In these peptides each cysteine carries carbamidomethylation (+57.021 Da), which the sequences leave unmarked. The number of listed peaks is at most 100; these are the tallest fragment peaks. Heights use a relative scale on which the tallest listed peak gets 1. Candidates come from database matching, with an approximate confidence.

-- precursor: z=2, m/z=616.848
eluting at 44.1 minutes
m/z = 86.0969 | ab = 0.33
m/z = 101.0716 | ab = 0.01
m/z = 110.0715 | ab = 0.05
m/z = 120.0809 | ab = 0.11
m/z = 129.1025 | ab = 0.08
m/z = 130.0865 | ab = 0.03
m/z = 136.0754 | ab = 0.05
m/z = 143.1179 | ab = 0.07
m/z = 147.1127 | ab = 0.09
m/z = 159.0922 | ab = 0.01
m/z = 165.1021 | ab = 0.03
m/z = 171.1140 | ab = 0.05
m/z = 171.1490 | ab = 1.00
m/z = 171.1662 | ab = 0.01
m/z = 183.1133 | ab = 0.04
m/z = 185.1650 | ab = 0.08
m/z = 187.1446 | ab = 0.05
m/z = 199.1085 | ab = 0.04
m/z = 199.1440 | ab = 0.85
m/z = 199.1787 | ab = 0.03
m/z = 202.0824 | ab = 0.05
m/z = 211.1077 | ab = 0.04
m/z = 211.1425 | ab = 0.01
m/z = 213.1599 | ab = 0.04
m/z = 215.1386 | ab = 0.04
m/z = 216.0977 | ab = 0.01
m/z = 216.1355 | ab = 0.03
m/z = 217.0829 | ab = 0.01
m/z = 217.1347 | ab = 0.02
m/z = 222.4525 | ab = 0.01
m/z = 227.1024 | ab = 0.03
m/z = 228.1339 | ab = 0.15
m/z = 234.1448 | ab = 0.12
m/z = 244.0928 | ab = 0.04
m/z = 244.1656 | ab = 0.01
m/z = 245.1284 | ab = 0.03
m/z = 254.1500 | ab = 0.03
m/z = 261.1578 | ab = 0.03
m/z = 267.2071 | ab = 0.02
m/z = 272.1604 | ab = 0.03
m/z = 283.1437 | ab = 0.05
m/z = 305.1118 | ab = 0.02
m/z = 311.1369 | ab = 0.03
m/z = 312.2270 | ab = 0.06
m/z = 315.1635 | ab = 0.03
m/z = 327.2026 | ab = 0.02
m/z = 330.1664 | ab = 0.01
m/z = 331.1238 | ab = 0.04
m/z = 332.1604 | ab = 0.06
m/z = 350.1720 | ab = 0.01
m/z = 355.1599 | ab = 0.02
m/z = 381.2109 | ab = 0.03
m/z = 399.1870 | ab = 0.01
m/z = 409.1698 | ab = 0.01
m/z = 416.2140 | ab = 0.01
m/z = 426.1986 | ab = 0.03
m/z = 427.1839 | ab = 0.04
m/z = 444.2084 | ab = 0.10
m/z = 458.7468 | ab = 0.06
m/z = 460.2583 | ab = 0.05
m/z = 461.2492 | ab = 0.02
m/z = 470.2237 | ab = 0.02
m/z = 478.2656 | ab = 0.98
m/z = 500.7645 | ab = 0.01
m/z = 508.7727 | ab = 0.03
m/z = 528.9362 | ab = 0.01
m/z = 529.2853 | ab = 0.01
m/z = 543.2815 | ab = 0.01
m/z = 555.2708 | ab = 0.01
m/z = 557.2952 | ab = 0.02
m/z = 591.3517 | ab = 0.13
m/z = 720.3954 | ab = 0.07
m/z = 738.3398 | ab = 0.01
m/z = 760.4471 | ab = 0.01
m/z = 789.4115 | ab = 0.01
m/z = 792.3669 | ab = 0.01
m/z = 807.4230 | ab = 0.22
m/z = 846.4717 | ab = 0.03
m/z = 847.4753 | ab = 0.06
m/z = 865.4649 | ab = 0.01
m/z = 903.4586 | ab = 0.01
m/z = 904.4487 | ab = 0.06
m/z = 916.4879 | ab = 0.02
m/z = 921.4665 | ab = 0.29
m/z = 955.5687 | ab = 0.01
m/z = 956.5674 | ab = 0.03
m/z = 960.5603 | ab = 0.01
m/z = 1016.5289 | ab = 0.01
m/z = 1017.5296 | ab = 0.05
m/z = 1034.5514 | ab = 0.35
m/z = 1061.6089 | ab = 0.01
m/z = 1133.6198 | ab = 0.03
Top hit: VVLNSEIPFSK (prob. 0.99)
Molecular formula: C57H93N13O17 | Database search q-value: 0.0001 | Protein: Large ribosomal subunit protein eL22 (PSYICH_LOCUS12397, A0A9P0D4H6) | Protein positions: 89-99 | Precursor neutral mass: 1231.681 Da | Order taken from the database: none
Assignments:
y1 +K 147.1127
y2 +S 234.1448
y3 +F 381.2109
y4 +P 478.2656
y5 +I 591.3517
y6 +E 720.3954
y7 +S 807.4230
y8 +N 921.4665
y9 +L 1034.5514
y10 +V 1133.6198
b2 +VV 199.1440
b3 +L 312.2270
y1-H2O 129.1025
y1-NH3 130.0865
y2-H2O 216.1355
y4-H2O 460.2583
y7-H2O 789.4115
y8-H2O 903.4586
y8-NH3 904.4487
y9-NH3 1017.5296
y9-H2O++ 508.7727
a2 171.1490
VL-CO internal 185.1650
NS internal 202.0824
IP internal 211.1425
VL internal 213.1599
SE internal 217.0829
PF-CO internal 217.1347
LN internal 228.1339
PF internal 245.1284
LNS internal 315.1635
VLN internal 327.2026
SEI internal 330.1664
NSE internal 331.1238
PFS internal 332.1604
LNSE internal 444.2084
immonium L/I 86.0969
immonium F 120.0809

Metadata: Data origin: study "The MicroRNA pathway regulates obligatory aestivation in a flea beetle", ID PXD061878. The sample is from Psylliodes chrysocephalus. The digesting enzyme was trypsin. The mass spectrometer used was Q Exactive, with HCD as the fragmentation method.